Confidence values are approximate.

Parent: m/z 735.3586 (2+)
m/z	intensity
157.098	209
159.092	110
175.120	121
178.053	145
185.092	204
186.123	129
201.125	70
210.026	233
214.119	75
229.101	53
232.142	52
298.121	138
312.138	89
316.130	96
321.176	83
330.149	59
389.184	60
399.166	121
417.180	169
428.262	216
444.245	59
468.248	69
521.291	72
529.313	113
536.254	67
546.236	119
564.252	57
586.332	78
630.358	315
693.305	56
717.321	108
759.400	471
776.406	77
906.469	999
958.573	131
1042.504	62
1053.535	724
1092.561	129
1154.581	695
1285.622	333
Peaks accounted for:
mz,ion
175.120,y1+ +R
232.142,y2+ +G
428.262,y4+ +PV
529.313,y5+ +T
630.358,y6+ +T
759.400,y7+ +E
906.469,y8+ +F
1053.535,y9+ +F
1154.581,y10+ +T
1285.622,y11+ +M
185.092,b2+ +SP
316.130,b3+ +M
417.180,b4+ +T
564.252,b5+ +F
298.121,b3-H2O+
399.166,b4-H2O+
546.236,b5-H2O+
693.305,b6-H2O+
157.098,a2+
389.184,a4+
536.254,a5+
229.101,internal PM
312.138,internal PMT-H2O
330.149,internal PMT
Leading candidate: SPMTFFETTPVGR [firm]
Modified residues: none
Chemical formula: C66H100N16O20S
Monoisotopic mass: 1468.7021 Da
Precursor error: +0.4 ppm
Share of listed intensity explained: 77%
Neutral mass: 1468.703 Da
Stretches of unproven order: S1-P2, P10-V11

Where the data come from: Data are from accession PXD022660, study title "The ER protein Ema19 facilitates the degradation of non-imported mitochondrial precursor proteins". Species listed for the study: Chlamydomonas reinhardtii and Saccharomyces cerevisiae. Sample conditions: material: cell lysate; medium: full medium with 2% glucose; extract: GFP-Trap co-immunoprecipitation, on-bead tryptic digest. Proteins were subjected to digestion with trypsin. What were the spectra measured on? Q Exactive HF. Peaks come from MaxQuant's processed lists, in which most multiply charged fragments are given as 1+.